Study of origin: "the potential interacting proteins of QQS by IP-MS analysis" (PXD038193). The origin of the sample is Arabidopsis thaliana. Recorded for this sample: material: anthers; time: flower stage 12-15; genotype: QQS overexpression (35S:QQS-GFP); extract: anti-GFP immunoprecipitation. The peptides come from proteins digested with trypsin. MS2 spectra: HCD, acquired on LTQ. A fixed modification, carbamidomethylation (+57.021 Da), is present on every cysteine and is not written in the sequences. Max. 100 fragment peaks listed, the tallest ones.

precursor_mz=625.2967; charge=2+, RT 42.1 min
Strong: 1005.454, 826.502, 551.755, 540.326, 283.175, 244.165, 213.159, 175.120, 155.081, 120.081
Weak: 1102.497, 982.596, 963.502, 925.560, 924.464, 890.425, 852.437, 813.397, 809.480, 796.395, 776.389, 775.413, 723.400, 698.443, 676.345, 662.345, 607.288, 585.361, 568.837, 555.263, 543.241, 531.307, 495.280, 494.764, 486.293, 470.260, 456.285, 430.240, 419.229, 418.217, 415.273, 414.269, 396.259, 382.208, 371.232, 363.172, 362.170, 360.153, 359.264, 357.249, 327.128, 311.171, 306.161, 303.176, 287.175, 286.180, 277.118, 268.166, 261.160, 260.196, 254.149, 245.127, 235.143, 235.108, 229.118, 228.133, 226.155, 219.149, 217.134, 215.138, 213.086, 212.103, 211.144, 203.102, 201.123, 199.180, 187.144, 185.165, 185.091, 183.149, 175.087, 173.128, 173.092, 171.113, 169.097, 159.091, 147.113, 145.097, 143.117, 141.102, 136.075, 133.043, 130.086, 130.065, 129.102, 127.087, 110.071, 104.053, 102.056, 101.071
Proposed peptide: FPDNNMLGWR
Probability: 90%
Modifications: none | Chemical formula: C56H80N16O15S | Theoretical neutral mass: 1248.5710 Da | Precursor error: +6.3 ppm | Explained intensity: 26% | Residues the ladder does not order: G8-W9
Fragment assignments: 104.053 is imm M | 120.081 is imm F | 159.091 is imm W | 175.120 is y1 | 217.134 is a2 | 245.127 is b2 | 327.128 is int(PDN) | 360.153 is b3 | 418.217 is y3 | 531.307 is y4 | 543.241 is y9-NH3++ | 551.755 is y9++ | 662.345 is y5 | 776.389 is y6 | 890.425 is y7 | 1005.454 is y8 | 1102.497 is y9
Probable second peptide in the scan: IGPGVQIVELPK (2+, m/z 625.38): 147.113 is y1 | 171.113 is b2 | 244.165 is y2 | 268.166 is b3 | 357.249 is y3 | 486.293 is y4 | 585.361 is y5 | 698.443 is y6 | 826.502 is y7